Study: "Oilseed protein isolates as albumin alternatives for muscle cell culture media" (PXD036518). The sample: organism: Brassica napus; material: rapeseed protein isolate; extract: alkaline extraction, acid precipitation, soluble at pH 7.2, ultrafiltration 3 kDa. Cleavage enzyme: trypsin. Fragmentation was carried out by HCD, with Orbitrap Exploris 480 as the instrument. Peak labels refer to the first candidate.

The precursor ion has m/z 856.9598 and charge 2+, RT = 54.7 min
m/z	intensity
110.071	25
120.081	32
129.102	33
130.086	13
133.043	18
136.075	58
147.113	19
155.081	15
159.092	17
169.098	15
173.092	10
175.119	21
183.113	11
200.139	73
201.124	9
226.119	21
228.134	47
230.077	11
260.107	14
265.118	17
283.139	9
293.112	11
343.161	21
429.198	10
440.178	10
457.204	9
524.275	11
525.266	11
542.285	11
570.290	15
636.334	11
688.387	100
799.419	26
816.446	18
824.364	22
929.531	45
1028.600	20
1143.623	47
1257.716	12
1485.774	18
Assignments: y1-H2O 129.102 | y1-NH3 130.086 | y1 147.113 | a2 200.139 | int(QP) 226.119 | b2 228.134 | int(DN) 230.077 | b3 343.161 | int(PTET) 429.198 | b4-NH3 440.178 | b4 457.204 | int(PTETI) 542.285 | b5 570.290 | y6 688.387 | y7-NH3 799.419 | y7 816.446 | y8 929.531 | y9 1028.600 | y10 1143.623 | y13 1485.774
Likeliest peptide: NLDNLDVLQPTETIK
Conf.: confident, 99%
Also possible: nothing close
Modified residues: none
Theoretical neutral mass: 1711.8992 Da
Precursor error: +3.4 ppm
Intensity explained: 62%
Order taken from the database: N1-L2, P10-I14